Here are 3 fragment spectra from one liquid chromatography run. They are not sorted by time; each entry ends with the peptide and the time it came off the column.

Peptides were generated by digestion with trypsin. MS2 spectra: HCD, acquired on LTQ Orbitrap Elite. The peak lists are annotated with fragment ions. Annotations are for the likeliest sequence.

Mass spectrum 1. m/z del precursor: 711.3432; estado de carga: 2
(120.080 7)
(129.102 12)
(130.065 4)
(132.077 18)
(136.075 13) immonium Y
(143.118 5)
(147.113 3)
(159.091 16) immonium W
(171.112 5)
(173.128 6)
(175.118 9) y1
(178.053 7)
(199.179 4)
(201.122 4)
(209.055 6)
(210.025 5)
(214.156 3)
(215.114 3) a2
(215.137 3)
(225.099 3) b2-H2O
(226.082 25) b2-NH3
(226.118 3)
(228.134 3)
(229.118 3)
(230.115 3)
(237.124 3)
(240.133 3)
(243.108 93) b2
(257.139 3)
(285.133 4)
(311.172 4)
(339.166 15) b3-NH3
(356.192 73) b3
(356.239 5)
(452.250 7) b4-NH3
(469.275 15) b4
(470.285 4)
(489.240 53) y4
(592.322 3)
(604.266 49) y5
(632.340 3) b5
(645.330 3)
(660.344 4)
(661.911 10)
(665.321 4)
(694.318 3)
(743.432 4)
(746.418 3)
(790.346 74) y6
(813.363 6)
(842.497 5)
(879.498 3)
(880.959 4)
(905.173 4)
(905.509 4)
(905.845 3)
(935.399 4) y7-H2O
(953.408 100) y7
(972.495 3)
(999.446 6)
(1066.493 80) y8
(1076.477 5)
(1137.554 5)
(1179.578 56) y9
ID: NQLLYWN(deam)GQER
Conf.: 99%
Other possibilities: n/a
RT: 38.5 min

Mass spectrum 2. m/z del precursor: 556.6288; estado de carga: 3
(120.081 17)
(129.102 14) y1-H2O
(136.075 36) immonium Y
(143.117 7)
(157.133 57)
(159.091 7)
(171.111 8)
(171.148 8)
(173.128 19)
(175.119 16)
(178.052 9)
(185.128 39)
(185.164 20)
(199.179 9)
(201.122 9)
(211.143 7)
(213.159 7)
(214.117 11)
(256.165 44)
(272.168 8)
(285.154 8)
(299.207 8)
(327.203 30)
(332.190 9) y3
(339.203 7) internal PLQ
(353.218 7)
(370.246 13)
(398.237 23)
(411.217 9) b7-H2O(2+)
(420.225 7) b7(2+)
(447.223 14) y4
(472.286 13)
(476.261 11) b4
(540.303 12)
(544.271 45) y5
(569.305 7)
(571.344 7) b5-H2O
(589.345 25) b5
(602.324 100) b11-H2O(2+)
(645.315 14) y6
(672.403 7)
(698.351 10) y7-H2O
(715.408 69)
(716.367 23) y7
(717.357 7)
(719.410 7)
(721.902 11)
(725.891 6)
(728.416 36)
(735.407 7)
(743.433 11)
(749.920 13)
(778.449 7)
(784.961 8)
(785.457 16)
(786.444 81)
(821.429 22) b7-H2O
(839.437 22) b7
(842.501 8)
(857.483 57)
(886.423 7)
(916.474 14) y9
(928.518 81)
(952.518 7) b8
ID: HPLQLYSLATPN(deam)GQK
Conf.: 98%
Other possibilities: n/a
RT: 36.0 min

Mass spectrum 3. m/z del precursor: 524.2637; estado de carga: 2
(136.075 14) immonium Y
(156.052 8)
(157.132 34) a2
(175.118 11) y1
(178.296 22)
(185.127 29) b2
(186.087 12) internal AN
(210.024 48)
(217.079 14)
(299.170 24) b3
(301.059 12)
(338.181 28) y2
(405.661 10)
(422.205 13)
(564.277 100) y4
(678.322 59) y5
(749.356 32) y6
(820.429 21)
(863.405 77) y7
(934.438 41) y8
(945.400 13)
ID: LANANPEYR
Conf.: 99%
Other possibilities: n/a
RT: 20.6 min